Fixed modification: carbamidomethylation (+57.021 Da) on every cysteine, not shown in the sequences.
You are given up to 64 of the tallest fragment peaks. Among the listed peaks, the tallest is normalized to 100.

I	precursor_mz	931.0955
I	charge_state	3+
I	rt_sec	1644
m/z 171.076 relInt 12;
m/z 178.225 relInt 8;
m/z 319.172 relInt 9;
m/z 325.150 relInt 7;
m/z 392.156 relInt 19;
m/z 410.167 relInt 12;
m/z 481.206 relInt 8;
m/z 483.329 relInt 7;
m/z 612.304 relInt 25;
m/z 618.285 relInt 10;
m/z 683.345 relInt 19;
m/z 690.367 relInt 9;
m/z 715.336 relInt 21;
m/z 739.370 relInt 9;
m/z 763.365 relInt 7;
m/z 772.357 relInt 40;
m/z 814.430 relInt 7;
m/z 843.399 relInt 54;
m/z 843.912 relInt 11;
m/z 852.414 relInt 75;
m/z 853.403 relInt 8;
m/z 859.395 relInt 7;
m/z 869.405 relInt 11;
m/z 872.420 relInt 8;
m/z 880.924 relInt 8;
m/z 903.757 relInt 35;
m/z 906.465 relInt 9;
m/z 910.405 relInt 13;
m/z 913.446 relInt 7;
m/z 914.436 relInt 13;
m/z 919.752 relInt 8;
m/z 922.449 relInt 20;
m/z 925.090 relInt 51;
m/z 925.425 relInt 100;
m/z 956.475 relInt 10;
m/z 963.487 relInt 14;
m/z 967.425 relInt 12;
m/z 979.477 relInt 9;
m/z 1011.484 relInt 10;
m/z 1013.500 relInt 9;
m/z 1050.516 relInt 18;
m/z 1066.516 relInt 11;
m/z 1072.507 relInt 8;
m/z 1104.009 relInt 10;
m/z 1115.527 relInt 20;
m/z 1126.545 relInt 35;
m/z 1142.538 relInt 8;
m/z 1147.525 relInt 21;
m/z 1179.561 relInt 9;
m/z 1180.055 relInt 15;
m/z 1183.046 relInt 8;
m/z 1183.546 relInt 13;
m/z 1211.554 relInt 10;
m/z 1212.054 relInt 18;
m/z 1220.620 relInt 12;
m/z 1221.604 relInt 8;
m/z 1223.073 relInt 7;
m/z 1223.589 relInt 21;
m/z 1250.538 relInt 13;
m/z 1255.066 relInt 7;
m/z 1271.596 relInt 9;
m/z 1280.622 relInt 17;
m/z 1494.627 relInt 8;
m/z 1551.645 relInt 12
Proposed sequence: QGPSGASGERGP(+15.99)P(+15.99)GP(+15.99)MGPP(+15.99)GLAGPP(+15.99)GESGR
Reliability: uncertain, 40%
Alternative assignments: QGPSGASGERGP(+15.99)P(+15.99)GPM(+15.99)GPP(+15.99)GLAGPP(+15.99)GESGR (outside chance, 30%); QGPSGASGERGPP(+15.99)GP(+15.99)M(+15.99)GPP(+15.99)GLAGPP(+15.99)GESGR (outside chance, 5%); other (outside chance, 25%)
Positional isomers that this scan does not fully resolve.
Precursor neutral mass: 2790.265 Da
Fragment annotation (first sequence): 925.425 [p-NH3+++], 843.399 [y9], 925.090 [p-H2O+++], 772.357 [y8], 1126.545 [y12], 612.304 [y13++], 1147.525 [y24++], 1223.589 [y13], 715.336 [y7], 1212.054 [y26++ M+1], 1280.622 [y14], 1183.546 [y25++ M+1], 1250.538 [b14-NH3], 910.405 [b10-NH3], 1551.645 [b17-NH3], 410.167 [b5-NH3], 171.076 [int(GP(+15.99))], 967.425 [b11-NH3], 869.405 [y28+++], 1211.554 [y26++], 1104.009 [y23++], 618.285 [y6], 956.475 [y10], 319.172 [y3], 1013.500 [y11], 1183.046 [y25++], 1494.627 [b16-NH3], 481.206 [b6-NH3], 1255.066 [y27++], 325.150 [int(GPP(+15.99)G)]

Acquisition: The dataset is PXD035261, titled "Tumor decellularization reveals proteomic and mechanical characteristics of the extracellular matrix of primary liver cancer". Sample species: Homo sapiens. Proteolytic enzyme: trypsin. How were the spectra acquired? On Orbitrap Fusion Lumos, using HCD.